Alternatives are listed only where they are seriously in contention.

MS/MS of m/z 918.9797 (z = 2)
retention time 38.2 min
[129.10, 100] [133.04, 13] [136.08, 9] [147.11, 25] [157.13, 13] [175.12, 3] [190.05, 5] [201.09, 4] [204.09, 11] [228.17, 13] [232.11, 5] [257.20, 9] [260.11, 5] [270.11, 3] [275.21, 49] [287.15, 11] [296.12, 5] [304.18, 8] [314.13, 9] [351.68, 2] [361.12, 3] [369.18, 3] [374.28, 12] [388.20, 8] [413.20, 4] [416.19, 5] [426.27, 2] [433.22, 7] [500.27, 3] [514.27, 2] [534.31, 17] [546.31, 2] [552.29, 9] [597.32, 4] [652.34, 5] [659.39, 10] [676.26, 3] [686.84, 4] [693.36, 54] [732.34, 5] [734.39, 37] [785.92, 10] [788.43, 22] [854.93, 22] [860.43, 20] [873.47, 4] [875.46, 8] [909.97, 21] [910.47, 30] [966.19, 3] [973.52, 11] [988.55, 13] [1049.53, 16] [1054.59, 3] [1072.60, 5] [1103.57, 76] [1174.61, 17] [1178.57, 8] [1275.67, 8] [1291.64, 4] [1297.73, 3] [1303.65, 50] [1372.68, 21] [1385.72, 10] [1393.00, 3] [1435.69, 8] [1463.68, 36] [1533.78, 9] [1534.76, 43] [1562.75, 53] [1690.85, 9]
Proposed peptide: FRELLESLDAEC[+57.0215]VKK
Certainty: near certain, 99%
Chemical formula: C80H133N21O26S
Monoisotopic mass: 1835.9451 Da
Mass error: -0.2 ppm
Bond coverage: 13 of 14
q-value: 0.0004
Measured neutral mass: 1835.945 Da
Stretches of unproven order: F1-R2
Matched peaks: 129.10 [y1-H2O], 1103.57 [b9], 1562.75 [b13], 1303.65 [b11], 275.21 [y2], 1534.76 [a13], 734.39 [y6], 1463.68 [b12], 910.47 [prec-NH3^2], 147.11 [y1], 788.43 [b6], 909.97 [prec-H2O^2], 1174.61 [b10], 534.31 [y4], 1049.53 [y9], 228.17 [internal-VK], 133.04 [imm C(cam)], 988.55 [b8], 374.28 [y3], 287.15 [b2-NH3], 659.39 [b5], 257.20 [y2-H2O], 552.29 [b9^2], 1690.85 [b14], 1533.78 [y13], 1435.69 [a12], 304.18 [b2], 1178.57 [y10], 875.46 [b7], 388.20 [internal-C[+57.0215]VK], 433.22 [b3], 232.11 [internal-C[+57.0215]V-CO], 260.11 [internal-C[+57.0215]V], 416.19 [b3-NH3], 732.34 [b12^2], 652.34 [b11^2], 201.09 [internal-AE], 361.12 [internal-AEC[+57.0215]], 546.31 [b4]

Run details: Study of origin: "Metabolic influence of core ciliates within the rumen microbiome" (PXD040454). Source organism: Capra hircus. Recorded for this sample: material: rumen fluid. Protein cleavage by trypsin. Source instrument: Q Exactive HF.